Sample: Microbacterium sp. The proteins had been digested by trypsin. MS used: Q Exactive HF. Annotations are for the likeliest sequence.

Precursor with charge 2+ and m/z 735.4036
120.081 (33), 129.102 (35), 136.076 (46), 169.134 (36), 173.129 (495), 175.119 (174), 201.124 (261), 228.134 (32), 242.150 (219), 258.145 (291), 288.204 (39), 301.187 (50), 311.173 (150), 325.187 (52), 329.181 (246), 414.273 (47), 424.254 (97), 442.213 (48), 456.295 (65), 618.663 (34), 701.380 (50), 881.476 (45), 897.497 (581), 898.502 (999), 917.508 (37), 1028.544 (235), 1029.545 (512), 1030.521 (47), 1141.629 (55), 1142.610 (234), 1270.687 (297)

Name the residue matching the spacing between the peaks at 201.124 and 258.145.
Measured gap 57.021 versus residue mass 57.021: a match to glycine (G).

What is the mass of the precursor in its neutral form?
Taking the proton mass 1.00728 off the m/z and then multiplying by 2 gives 1468.793 Da.

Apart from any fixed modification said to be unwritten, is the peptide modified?
No reportable modification.

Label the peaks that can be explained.
175.12 -> y1 +R; 456.30 -> y4 +PLA; 701.38 -> y6 +NM; 897.50 -> y8 +PV; 1028.54 -> y9 +M; 1141.63 -> y10 +I; 201.12 -> b2 +TV; 258.15 -> b3 +G; 329.18 -> b4 +A; 311.17 -> b4-H2O; 424.25 -> b5-H2O; 173.13 -> a2; 301.19 -> a4; 228.13 -> internal VGA; 242.15 -> internal GAI; 442.21 -> internal MPVN

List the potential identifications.
- TVGAIMPVNMPLAR - 0.99

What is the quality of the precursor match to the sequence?
m/z calculated: 735.4020. Resulting error: +2.2 ppm.

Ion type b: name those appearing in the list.
b2, b3 and b4.

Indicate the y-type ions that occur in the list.
y1, y4, y6, y8, y9 and y10.

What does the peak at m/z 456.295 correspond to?
m/z: 456.295 | Ion: y4 | Description: the last 4 residues (PLAR), charge 1+